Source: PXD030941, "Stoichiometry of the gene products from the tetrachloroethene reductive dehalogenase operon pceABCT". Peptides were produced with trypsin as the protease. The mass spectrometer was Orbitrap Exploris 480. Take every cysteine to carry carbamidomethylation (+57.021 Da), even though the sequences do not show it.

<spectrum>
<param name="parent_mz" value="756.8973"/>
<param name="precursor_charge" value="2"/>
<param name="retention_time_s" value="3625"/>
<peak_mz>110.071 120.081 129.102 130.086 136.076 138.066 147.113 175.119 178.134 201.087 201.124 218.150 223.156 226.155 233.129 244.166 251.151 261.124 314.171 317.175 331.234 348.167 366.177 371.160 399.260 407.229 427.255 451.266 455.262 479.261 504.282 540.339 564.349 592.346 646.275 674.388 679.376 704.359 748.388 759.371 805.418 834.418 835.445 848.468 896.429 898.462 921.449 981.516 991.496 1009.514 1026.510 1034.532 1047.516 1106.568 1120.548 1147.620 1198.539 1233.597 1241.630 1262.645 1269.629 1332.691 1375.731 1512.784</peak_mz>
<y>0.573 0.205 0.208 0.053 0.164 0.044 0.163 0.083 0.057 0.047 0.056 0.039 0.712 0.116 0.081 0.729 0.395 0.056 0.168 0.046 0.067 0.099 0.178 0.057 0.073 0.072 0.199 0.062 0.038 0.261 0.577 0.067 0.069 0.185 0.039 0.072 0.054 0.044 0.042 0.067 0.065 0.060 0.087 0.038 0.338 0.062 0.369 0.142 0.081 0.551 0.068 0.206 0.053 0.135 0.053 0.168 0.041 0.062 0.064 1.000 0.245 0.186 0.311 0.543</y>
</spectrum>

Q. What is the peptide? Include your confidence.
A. HIDLISCGLPYPK (prob. 99%)

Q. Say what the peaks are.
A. 147.113 y_1, 244.166 y_2, 407.229 y_3, 504.282 y_4, 674.388 y_6, 834.418 y_7, 921.449 y_8, 1034.532 y_9, 1147.620 y_10, 1262.645 y_11, 1375.731 y_12, 251.151 b_2, 366.177 b_3, 479.261 b_4, 592.346 b_5, 679.376 b_6, 896.429 b_8, 1009.514 b_9, 1106.568 b_10, 1269.629 b_11, 129.102 y_1-18, 130.086 y_1-17, 226.155 y_2-18, 348.167 b_3-18, 991.496 b_9-18, 223.156 a_2, 451.266 a_4, 564.349 a_5, 981.516 a_9, 1241.630 a_11, 748.388 parent-17^2, 1512.784 parent, 201.124 int(IS), 233.129 int(PY-28), 261.124 int(PY), 110.071 immonium H, 136.076 immonium Y

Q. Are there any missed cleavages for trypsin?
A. No.

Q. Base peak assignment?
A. m/z 1262.645 is labelled y_11, which refers to the last 11 residues (DLISCGLPYPK), charge 1+.

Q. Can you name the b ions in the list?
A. b2, b3, b4, b5, b6, b8, b9, b10 and b11.

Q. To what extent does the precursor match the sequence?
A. By calculation the m/z is 756.8976, which means an error of -0.4 ppm.